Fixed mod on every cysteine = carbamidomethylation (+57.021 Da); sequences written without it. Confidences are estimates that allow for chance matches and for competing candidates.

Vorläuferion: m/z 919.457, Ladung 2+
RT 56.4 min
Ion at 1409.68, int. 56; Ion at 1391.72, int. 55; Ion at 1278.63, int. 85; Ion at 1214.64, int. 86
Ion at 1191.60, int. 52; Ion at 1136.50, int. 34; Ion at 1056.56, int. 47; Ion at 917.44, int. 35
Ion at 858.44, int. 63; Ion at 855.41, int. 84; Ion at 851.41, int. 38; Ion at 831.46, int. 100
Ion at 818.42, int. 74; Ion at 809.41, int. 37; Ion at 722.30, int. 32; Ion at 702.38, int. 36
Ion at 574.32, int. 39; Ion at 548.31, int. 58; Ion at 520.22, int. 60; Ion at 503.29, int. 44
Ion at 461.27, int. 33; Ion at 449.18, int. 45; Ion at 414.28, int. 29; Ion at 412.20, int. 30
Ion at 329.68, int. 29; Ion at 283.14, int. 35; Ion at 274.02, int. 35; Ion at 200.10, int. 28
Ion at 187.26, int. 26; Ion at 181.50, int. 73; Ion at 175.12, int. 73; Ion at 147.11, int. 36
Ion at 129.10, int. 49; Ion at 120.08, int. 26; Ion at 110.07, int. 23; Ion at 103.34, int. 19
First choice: SGSQSLSASM(+15.99)ALQANLEK, 90%
Formula: C74H128N22O30S
Calculated monoisotopic mass: 1836.8887 Da
Intensity explained: 28%
Cleavages seen: 7 of 17
Observed mass: 1836.899 Da
Labelled peaks: y1-H2O = 129.10 | y1 = 147.11 | y4 = 503.29 | y5 = 574.32 | y6 = 702.38 | y11 = 1191.60 | y12-CH4SO = 1214.64 | y12 = 1278.63 | y13 = 1391.72

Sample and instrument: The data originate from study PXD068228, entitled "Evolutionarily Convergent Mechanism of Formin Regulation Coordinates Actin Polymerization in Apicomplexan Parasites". Origin (species): Toxoplasma gondii ME49. The protease used was trypsin. Mass spectrometer used: Orbitrap Eclipse.